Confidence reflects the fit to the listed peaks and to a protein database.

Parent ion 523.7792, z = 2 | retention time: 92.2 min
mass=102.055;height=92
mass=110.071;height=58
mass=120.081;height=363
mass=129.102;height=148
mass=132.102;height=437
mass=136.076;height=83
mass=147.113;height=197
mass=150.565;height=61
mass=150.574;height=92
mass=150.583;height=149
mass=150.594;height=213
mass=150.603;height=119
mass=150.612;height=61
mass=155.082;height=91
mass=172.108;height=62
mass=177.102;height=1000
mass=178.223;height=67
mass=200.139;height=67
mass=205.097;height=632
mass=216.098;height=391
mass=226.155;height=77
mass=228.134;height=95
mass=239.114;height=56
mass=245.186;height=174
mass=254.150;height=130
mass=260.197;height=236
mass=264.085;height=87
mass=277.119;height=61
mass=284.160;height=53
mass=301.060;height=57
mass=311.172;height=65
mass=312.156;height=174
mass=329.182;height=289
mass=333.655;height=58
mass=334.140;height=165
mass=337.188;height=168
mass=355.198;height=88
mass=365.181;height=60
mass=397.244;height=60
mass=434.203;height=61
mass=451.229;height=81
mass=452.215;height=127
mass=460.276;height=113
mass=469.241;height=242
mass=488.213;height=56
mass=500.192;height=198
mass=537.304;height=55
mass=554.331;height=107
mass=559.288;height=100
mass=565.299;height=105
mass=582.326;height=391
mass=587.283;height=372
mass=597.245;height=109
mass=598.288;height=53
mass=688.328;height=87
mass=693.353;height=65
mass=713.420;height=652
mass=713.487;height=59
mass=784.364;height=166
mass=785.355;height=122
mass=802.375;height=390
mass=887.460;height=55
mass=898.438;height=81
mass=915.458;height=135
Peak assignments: y1 (132.10); y2 (245.19); y4 (460.28); y7 (713.42); b2 (205.10); b3 (334.14); b5 (488.21); b6 (587.28); b7 (688.33); b8 (802.38); b9 (915.46); b8-H2O (784.36); b9-NH3 (898.44); a2 (177.10); a6 (559.29); a9 (887.46); internal-PG (155.08); internal-NI-CO (200.14); internal-TN (216.10); internal-NI (228.13); internal-PGV (254.15); internal-FE (277.12); internal-TNI-H2O (311.17); internal-TNI (329.18); internal-PGVT (355.20); internal-PGVTN (469.24); internal-PGVTNI (582.33); imm E (102.06); imm F (120.08)
Possible peptides:
* GFEPGVTNIL (firm)
Chemical formula: C48H75N11O15; Calculated mass: 1045.5444 Da; Precursor mass error: -0.5 ppm; Protein match: Periostin (POSTN, Q15063); Location: 576-585; Observed mass: 1045.544 Da; Peptide ends: one end was not made by the enzyme; Order not fixed by the main ion series: G1-F2, P4-G5

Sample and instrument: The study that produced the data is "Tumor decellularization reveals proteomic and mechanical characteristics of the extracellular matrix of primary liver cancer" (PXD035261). Sample organism: Homo sapiens. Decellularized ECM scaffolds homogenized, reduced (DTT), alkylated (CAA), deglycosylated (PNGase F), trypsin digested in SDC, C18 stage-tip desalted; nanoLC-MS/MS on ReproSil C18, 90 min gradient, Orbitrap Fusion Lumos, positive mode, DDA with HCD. Protease for the digest: trypsin. MS/MS on Orbitrap Fusion Lumos, fragmentation by HCD.